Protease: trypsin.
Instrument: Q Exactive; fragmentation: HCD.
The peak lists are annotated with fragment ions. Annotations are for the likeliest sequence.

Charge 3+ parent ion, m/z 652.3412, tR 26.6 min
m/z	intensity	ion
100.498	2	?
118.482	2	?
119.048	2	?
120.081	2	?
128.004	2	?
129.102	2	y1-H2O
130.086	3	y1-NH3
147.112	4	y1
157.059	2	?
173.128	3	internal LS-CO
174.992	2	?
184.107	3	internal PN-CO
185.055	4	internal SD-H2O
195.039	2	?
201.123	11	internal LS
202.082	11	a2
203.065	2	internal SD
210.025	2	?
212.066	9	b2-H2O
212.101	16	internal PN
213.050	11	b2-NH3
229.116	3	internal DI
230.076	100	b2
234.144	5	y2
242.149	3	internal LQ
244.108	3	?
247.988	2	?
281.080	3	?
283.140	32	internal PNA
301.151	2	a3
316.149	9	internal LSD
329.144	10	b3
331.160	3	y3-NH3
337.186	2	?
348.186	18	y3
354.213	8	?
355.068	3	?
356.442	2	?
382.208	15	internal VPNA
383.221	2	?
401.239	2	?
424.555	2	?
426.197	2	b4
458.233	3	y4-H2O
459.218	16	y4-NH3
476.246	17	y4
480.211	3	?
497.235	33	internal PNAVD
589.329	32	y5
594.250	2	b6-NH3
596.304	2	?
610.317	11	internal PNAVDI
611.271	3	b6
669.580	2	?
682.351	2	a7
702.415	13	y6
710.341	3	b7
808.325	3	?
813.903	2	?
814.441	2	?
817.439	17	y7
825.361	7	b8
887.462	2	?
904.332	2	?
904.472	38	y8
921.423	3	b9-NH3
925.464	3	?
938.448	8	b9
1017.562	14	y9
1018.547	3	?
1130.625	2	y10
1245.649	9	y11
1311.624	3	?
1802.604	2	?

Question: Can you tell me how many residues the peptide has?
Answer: Length: 18 residues.

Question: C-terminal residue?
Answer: K, that is, lysine.

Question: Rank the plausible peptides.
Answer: {"DNVPNAVDILSDILQNSK": "99%"}

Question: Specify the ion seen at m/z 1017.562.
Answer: The m/z 1017.562 peak is y9, meaning the last 9 residues (LSDILQNSK), charge 1+.